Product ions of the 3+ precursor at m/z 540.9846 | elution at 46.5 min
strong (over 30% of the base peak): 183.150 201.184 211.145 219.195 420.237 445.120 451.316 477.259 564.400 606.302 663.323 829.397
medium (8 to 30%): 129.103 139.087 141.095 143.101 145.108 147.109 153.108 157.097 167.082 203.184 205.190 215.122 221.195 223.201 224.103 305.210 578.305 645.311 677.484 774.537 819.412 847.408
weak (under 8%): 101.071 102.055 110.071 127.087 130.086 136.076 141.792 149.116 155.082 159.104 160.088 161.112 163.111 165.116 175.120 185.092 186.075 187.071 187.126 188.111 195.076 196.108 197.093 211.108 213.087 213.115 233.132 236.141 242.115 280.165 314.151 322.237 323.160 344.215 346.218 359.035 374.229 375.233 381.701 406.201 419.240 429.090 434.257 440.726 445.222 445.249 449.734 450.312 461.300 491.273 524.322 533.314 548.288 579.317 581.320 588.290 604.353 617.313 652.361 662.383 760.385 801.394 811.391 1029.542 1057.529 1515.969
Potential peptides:
1. [+304.2054]-DGEGPSPLLK[+304.2054] - 0.99
Precursor error: -1.5 ppm
Matched intensity: 62%
Measured neutral mass: 1619.932 Da
Stretches of unproven order: P5-S6
Matched peaks:
* 102.055 = E immonium
* 127.087 = internal GP-CO
* 155.082 = internal GP
* 157.097 = internal PS-CO
* 167.082 = internal PS-H2O
* 183.150 = internal PL-CO
* 185.092 = internal PS
* 187.071 = internal GE
* 211.145 = internal PL
* 224.103 = internal GPS-H2O
* 242.115 = internal GPS
* 305.210 = tag ion
* 420.237 = b1
* 451.316 = y1
* 477.259 = b2
* 564.400 = y2
* 578.305 = a3
* 579.317 = a3 isotope
* 588.290 = b3-H2O
* 606.302 = b3
* 645.311 = b4-H2O
* 663.323 = b4
* 677.484 = y3
* 774.537 = y4
* 819.412 = a6
* 829.397 = b6-H2O
* 847.408 = b6

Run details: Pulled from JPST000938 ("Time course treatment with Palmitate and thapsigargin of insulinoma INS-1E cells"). Sample species: Rattus rattus. Sample conditions: material: INS-1E insulinoma cells; strain: INS-1E. Digest: trypsin. Acquisition: HCD on LTQ Orbitrap Velos.